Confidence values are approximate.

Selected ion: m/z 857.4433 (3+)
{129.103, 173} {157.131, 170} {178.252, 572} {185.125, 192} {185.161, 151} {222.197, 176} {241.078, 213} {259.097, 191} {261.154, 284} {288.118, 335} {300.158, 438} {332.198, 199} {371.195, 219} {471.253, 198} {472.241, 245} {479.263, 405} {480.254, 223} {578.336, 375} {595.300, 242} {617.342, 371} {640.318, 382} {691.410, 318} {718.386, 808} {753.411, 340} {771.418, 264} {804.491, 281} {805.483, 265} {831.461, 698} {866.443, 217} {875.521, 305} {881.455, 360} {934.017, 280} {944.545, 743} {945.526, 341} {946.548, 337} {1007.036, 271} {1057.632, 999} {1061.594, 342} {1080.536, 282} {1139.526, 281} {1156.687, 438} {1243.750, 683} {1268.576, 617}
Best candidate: ELHLM[Oxidation]LQEEELQDAALLVFANK
Probability: 0.98
Mods: oxidation on M5
Formula: C114H184N28O37S
Cleavages seen: 13 of 21
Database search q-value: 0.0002
Neutral mass: 2569.308 Da
Residues whose order the peaks leave open: E1-M5, L11-Q12, D13-A14, N21-K22
Ions assigned:
mz,ion
129.103,y1-H2O+
261.154,y2+
332.198,y3+
479.263,y4+
578.336,y5+
640.318,b5+
691.410,y6+
753.411,b6+
804.491,y7+
875.521,y8+
881.455,b7+
1061.594,y10+
1139.526,b9+
1268.576,b10+

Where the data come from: The sample: organism: Saccharomyces cerevisiae. The digesting enzyme was trypsin. Acquired with HCD fragmentation.